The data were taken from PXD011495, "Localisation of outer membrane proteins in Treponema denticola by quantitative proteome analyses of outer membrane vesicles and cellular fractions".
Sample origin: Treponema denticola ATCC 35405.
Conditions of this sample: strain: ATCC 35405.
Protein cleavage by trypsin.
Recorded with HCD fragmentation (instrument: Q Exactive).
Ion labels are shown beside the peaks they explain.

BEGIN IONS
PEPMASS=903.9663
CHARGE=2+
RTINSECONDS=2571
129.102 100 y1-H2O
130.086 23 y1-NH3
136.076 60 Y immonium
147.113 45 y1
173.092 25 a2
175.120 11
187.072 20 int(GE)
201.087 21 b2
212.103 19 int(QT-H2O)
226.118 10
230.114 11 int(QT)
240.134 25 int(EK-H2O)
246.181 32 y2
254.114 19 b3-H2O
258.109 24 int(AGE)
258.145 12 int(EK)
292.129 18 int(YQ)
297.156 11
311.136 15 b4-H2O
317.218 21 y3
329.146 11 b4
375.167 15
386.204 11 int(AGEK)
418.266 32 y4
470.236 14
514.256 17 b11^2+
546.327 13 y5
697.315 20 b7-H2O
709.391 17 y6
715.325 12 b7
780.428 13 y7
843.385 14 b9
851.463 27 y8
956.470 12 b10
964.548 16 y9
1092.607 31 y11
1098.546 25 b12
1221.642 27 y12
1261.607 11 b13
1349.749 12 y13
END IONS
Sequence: EAAGEKEGAIAAYQTAVK
Assignment confidence: 0.99
Mods: none; Elemental formula: C78H127N21O28; Theoretical neutral mass: 1805.9159 Da; Intensity explained: 93%; Bonds covered: 14 of 17; Organism: Treponema denticola; Precursor neutral mass: 1805.918 Da; Order not fixed by the main ion series: E1-A2, A3-G4, G8-A9